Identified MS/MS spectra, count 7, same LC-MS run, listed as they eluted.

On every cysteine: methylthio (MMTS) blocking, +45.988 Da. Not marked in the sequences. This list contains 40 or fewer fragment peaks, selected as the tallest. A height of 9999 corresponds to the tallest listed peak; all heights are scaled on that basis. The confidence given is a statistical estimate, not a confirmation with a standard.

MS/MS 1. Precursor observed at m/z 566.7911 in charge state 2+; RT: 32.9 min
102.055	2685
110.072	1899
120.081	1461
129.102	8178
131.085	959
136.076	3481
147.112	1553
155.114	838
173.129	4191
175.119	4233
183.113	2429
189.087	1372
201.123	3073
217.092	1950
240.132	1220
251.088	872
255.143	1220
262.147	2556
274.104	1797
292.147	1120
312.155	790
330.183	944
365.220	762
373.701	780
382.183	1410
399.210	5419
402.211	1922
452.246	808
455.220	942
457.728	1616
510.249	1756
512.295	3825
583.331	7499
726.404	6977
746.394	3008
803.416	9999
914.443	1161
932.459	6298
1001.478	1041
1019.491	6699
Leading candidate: LSEGYAIHSR
Confidence: 99%
Lower-ranked matches: none
Fragment matches: {"102.055": "E immonium", "110.072": "H immonium", "136.076": "Y immonium", "173.129": "a2", "175.119": "y1", "183.113": "b2-H2O", "201.123": "b2", "274.104": "internal SEG", "312.155": "b3-H2O", "373.701": "y6 2+", "382.183": "y3-NH3", "399.210": "y3", "402.211": "y7 2+", "457.728": "y8-H2O 2+", "510.249": "y9 2+", "512.295": "y4", "583.331": "y5", "746.394": "y6", "803.416": "y7", "914.443": "y8-H2O", "932.459": "y8", "1001.478": "y9-H2O", "1019.491": "y9"}

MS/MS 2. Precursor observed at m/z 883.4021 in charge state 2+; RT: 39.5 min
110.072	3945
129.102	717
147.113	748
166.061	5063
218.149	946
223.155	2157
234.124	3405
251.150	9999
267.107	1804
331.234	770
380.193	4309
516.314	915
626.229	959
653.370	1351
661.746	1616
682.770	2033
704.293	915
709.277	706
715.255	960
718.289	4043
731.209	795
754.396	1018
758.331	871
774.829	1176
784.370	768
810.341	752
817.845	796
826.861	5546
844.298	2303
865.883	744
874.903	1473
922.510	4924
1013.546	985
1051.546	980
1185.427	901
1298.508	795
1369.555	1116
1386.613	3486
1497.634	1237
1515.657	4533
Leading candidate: IHEGCEEPATHNALAK
Confidence: 99%
Lower-ranked matches: none
Fragment matches: {"110.072": "H immonium", "129.102": "y1-H2O", "147.113": "y1", "218.149": "y2", "223.155": "a2", "251.150": "b2", "267.107": "internal HE", "331.234": "y3", "380.193": "b3", "516.314": "y5", "653.370": "y6", "682.770": "b12 2+", "715.255": "b6", "718.289": "b13 2+", "758.331": "y14 2+", "774.829": "b14 2+", "826.861": "y15 2+", "844.298": "b7", "922.510": "y9", "1051.546": "y10", "1386.613": "y13", "1497.634": "y14-H2O", "1515.657": "y14"}

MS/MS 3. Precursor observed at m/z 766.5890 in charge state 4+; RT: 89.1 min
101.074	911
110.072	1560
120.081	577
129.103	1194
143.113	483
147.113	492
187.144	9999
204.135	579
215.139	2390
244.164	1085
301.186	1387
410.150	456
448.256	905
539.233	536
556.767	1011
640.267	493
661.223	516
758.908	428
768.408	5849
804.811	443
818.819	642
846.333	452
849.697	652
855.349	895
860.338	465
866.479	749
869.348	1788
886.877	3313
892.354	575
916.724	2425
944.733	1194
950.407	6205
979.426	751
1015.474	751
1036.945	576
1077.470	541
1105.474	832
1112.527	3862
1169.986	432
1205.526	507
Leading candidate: TLTSGGHAEHDGKPYCNHPCYAALFGPK
Confidence: 99%
Lower-ranked matches: none
Fragment matches: {"110.072": "H immonium", "120.081": "F immonium", "129.103": "y1-H2O", "147.113": "y1", "187.144": "a2", "215.139": "b2", "244.164": "y2", "301.186": "y3", "448.256": "y4", "556.767": "y10 2+", "661.223": "internal PYCNH", "849.697": "y22 3+", "866.479": "y8", "886.877": "y15 2+", "916.724": "y25 3+", "950.407": "y26 3+", "979.426": "y17 2+", "1015.474": "y9", "1036.945": "y18 2+", "1105.474": "y19 2+", "1112.527": "y10", "1205.526": "y21 2+"}

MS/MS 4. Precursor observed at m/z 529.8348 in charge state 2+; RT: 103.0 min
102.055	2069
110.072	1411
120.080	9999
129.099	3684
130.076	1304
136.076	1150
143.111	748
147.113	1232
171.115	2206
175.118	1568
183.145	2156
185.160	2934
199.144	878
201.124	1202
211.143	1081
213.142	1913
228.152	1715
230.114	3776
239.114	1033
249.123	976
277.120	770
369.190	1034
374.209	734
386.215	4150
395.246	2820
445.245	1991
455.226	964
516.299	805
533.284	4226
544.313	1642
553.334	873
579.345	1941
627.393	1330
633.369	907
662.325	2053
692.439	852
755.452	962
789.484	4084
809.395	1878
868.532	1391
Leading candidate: LGVPLYAVVK
Confidence: 99%
Lower-ranked matches: none
Fragment matches: {"136.076": "Y immonium", "147.113": "y1", "171.115": "b2", "395.246": "y7 2+", "579.345": "y5", "692.439": "y6", "789.484": "y7"}

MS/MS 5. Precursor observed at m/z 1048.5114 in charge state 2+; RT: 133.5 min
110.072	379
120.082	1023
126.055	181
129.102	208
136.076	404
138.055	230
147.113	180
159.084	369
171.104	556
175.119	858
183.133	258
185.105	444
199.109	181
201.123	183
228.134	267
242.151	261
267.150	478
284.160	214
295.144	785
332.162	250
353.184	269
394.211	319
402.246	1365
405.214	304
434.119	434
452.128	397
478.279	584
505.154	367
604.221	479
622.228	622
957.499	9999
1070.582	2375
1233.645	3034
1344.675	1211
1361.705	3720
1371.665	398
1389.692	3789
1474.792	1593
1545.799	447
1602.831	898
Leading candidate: VASSCGAIQYIPTELDQVR
Confidence: 99%
Lower-ranked matches: none
Fragment matches: {"136.076": "Y immonium", "175.119": "y1", "199.109": "internal PT", "228.134": "internal QV", "242.151": "internal IQ", "402.246": "y3", "405.214": "internal IQY", "604.221": "b7-H2O", "622.228": "b7", "957.499": "y8", "1070.582": "y9", "1233.645": "y10", "1344.675": "y11-NH3", "1361.705": "y11", "1474.792": "y12", "1602.831": "y14"}

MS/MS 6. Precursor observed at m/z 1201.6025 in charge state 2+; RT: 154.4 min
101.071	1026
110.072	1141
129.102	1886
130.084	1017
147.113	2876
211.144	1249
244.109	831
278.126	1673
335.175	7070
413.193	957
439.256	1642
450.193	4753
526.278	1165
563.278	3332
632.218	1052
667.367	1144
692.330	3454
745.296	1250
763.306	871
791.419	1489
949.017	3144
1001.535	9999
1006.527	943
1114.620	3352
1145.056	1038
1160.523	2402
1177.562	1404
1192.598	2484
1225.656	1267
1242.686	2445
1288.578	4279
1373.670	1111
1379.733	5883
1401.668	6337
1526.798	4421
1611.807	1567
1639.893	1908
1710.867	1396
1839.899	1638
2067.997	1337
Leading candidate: LCQDGSLLFHQLPLVEIDGMK
Confidence: 99%
Lower-ranked matches: none
Fragment matches: {"101.071": "Q immonium", "110.072": "H immonium", "129.102": "y1-H2O", "130.084": "y1-NH3", "147.113": "y1", "211.144": "internal LP", "335.175": "y3", "413.193": "internal FHQ", "439.256": "internal PLVE", "526.278": "internal LFHQ", "563.278": "y5", "632.218": "b6-H2O", "667.367": "internal PLVEID", "692.330": "y6", "745.296": "b7-H2O", "763.306": "b7", "949.017": "y17 2+", "1001.535": "y9", "1006.527": "y18 2+", "1114.620": "y10", "1145.056": "y20 2+", "1160.523": "b10", "1192.598": "p-H2O 2+", "1225.656": "y11-NH3", "1242.686": "y11", "1288.578": "b11", "1373.670": "a12", "1379.733": "y12", "1401.668": "b12", "1526.798": "y13", "1611.807": "b14", "1639.893": "y14", "1710.867": "b15", "1839.899": "b16", "2067.997": "b18"}

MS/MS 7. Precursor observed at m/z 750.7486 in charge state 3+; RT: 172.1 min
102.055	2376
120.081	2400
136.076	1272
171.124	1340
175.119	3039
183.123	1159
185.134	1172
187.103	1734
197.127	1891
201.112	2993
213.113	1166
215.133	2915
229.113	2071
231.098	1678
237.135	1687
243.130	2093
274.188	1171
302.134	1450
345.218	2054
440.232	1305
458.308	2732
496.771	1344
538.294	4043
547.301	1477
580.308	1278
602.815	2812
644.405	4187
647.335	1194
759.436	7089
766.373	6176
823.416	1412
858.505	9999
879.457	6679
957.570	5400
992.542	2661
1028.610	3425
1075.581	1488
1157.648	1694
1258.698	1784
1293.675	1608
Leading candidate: VHTELADILTEAVVDSVLAVR
Confidence: 99%
Lower-ranked matches: none
Fragment matches: {"102.055": "E immonium", "175.119": "y1", "231.098": "internal TE", "237.135": "b2", "274.188": "y2", "302.134": "internal TEA", "440.232": "b8 2+", "458.308": "y4", "496.771": "b9 2+", "538.294": "b10-H2O 2+", "547.301": "b10 2+", "580.308": "b5", "602.815": "b11-H2O 2+", "644.405": "y6", "647.335": "b12 2+", "759.436": "y7", "766.373": "b7", "858.505": "y8", "879.457": "b8", "957.570": "y9", "992.542": "b9", "1028.610": "y10", "1075.581": "b10-H2O", "1157.648": "y11", "1258.698": "y12", "1293.675": "b12"}

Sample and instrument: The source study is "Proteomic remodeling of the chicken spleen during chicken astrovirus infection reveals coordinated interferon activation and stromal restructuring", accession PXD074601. Species of origin: Gallus gallus. Recorded for this sample: strain: specific-pathogen-free White Leghorn; material: spleen; time: 4 days post-infection. Proteins were subjected to digestion with trypsin. Data acquired on Q Exactive.